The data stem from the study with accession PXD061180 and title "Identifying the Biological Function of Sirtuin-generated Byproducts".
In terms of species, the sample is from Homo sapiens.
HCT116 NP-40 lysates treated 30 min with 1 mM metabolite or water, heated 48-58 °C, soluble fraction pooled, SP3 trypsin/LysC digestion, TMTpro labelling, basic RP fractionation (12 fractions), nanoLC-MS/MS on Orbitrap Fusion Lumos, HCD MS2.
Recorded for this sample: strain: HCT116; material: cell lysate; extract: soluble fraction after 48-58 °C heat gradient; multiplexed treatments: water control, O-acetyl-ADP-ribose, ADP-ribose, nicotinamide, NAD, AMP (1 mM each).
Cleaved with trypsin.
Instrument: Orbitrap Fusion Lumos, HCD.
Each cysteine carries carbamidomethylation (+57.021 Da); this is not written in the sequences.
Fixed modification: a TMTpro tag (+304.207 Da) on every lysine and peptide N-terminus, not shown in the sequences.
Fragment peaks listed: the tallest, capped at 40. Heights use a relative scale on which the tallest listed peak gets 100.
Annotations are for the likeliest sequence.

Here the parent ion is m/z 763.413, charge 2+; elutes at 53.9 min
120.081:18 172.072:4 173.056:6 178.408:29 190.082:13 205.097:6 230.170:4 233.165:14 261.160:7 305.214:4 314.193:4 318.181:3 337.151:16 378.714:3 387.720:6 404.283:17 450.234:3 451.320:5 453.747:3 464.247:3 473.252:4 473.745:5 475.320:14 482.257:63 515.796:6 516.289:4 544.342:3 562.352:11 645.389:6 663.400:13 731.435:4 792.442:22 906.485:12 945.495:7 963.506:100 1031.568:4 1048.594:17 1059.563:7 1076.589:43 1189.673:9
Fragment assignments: 120.08 Imm-F; 172.07 y2-H2O+; 173.06 y2-NH3+; 190.08 y2+; 205.10 internal-FG; 233.17 internal-IF-CO; 261.16 internal-IF; 305.21 tag ion; 318.18 internal-IFG; 337.15 y3+; 404.28 b1+; 450.23 y4+; 475.32 b2+; 544.34 b3-H2O+; 562.35 b3+; 645.39 b4-H2O+; 663.40 b4+; 792.44 b5+; 906.49 b6+; 945.50 b7-H2O+; 963.51 b7+; 1048.59 a8+; 1059.56 b8-NH3+; 1076.59 b8+; 1189.67 b9+
Matches:
#1 VASTENGIIFGN (0.99)
Mods: only the fixed ones
Molecular formula: C61[13C]7H109N15[15N]2O22
Intensity explained: 72%
Backbone bonds with an ion: 10 of 11
Protein: Coatomer subunit beta (COPB1, P53618)
Protein's organism: Homo sapiens
Measured neutral mass: 1524.811 Da
Order not fixed by the main ion series: G11-N12